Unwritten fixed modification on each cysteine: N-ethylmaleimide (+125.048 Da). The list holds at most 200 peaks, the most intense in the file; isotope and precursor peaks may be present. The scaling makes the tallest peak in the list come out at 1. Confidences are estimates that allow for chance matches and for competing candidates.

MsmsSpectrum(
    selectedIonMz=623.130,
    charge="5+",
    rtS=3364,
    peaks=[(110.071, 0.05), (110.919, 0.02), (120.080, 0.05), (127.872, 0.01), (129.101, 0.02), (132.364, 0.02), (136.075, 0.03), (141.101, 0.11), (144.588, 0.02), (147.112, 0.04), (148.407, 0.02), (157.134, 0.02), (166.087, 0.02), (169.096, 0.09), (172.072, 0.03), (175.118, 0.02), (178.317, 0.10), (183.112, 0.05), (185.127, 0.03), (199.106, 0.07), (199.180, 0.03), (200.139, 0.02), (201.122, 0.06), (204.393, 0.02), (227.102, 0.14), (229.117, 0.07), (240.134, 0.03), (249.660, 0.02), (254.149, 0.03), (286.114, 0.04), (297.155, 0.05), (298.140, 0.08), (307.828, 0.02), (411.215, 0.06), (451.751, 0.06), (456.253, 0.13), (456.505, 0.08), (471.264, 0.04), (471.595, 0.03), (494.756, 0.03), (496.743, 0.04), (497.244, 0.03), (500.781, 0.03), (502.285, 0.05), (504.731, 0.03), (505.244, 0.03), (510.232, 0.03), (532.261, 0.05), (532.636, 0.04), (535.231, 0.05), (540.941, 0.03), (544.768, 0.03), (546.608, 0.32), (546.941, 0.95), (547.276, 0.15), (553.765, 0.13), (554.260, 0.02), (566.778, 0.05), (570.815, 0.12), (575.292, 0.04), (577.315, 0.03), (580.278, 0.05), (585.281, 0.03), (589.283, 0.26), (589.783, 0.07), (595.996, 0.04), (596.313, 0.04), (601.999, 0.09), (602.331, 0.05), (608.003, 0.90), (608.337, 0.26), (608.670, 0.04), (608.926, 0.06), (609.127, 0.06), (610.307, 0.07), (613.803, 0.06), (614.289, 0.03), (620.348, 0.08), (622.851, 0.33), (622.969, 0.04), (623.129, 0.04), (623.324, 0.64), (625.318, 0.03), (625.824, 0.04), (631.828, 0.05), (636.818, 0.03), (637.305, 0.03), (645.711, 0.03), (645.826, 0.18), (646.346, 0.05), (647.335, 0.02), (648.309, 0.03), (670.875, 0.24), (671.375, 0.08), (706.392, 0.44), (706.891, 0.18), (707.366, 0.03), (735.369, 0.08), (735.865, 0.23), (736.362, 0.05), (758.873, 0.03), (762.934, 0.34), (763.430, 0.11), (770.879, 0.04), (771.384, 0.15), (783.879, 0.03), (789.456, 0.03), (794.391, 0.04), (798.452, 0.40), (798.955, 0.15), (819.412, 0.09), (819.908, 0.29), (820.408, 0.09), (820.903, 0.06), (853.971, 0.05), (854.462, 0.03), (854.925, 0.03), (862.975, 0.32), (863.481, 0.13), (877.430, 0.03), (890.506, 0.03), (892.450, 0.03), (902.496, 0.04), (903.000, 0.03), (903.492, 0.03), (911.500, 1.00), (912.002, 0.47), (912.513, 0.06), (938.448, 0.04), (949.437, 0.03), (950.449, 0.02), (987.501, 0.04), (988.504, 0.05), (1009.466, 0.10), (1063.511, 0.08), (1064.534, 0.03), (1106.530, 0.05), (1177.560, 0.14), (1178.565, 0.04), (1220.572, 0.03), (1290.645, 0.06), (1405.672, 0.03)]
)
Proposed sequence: APASIHSVEGGGNLPEALATVHTQTTQLRR, 99%
Explained intensity: 55%
Backbone bonds with an ion: 17 of 29
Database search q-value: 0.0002
Measured neutral mass: 3110.614 Da
What each peak is: 911.500 = y16++ | 608.003 = y16+++ | 912.002 = y16++ 13C | 706.392 = y12++ | 798.452 = y14++ | 762.934 = y13++ | 862.975 = y15++ | 608.337 = y16+++ 13C | 589.283 = b13++ | 670.875 = y11++ | 706.891 = y12++ 13C | 645.826 = b14++ | 798.955 = y14++ 13C | 227.102 = internal PE | 1177.560 = b13+ | 863.481 = y15++ 13C | 570.815 = y9++ | 763.430 = y13++ 13C | 141.101 = a2+ | 169.096 = b2+ | 671.375 = y11++ 13C | 620.348 = y10++ | 298.140 = internal PEA | 1063.511 = b12+ | 229.117 = internal VE | 589.783 = b13++ 13C | 199.106 = internal PE-CO | 608.926 = y29^5 | 1290.645 = b14+ | 609.127 = y29^5 13C | 201.122 = internal SI | 580.278 = b13-H2O++ | 183.112 = internal SI-H2O | 853.971 = y15-H2O++ | 110.071 = Imm-H | 502.285 = y8++ | 532.261 = b12++ | 532.636 = y14+++ | 623.129 = precursor^5 | 902.496 = y16-H2O++ | 794.391 = b17++ | 286.114 = internal GGGN | 608.670 = y16+++ 13C2 | 1178.565 = b13+ 13C | 471.264 = y12+++ | 758.873 = b16++ | 240.134 = b3+ | 892.450 = b9+ | 854.462 = y15-NH3++ | 577.315 = b6+ | 903.000 = y16-H2O++ 13C | 636.818 = b14-H2O++ | 172.072 = internal GN | 185.127 = internal AL | 471.595 = y12+++ 13C | 157.134 = internal AL-CO | 175.118 = y1+

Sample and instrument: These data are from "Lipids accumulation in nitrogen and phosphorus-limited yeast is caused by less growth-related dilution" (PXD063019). Organisms in this study: Yarrowia lipolytica and Rhodotorula toruloides. Sample details: strain: IFO0880; material: cells; method: label-free data-dependent acquisition, Orbitrap Fusion Lumos. Digestion enzyme: trypsin. Fragmented by HCD.